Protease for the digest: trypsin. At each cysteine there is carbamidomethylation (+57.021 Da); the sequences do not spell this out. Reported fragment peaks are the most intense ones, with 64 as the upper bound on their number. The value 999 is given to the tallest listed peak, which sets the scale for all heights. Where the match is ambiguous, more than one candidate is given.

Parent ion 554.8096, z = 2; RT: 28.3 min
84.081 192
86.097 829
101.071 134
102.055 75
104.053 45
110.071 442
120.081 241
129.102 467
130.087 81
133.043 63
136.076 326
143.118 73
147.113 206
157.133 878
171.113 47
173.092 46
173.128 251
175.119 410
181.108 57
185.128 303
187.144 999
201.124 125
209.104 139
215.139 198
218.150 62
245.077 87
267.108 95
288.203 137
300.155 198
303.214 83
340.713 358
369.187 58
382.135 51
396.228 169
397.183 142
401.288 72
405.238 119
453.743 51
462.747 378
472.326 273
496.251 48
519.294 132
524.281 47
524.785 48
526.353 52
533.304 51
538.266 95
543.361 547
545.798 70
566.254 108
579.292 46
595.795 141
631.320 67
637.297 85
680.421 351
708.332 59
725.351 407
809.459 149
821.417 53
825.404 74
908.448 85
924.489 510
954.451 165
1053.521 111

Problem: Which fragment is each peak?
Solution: 157.13 (a_2), 86.10 (imm L/I), 543.36 (y_5), 924.49 (y_8), 110.07 (imm H), 175.12 (y_1), 462.75 (y_8^2+), 340.71 (y_6^2+), 680.42 (y_6), 185.13 (b_2), 472.33 (y_4), 300.16 (b_3), 396.23 (y_7-18^2+), 809.46 (y_7), 209.10 (internal HA), 288.20 (y_2), 519.29 (y_9^2+), 405.24 (y_7^2+), 566.25 (b_5), 267.11 (internal EH), 538.27 (a_5), 245.08 (internal DE), 637.30 (b_6), 102.06 (imm E), 401.29 (y_3), 545.80 (p-18^2+), 708.33 (b_7), 181.11 (internal HA-28), 821.42 (b_8), 453.74 (y_8-18^2+), 382.14 (internal DEH)

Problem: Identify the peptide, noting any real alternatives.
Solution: AIDEHAALLR (confidence 0.99)

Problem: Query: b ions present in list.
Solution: b2, b3, b5, b6, b7 and b8.

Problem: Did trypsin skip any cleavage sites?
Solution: Zero missed sites.

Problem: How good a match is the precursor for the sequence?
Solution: The calculated m/z is 554.8091, so the error is +0.9 ppm.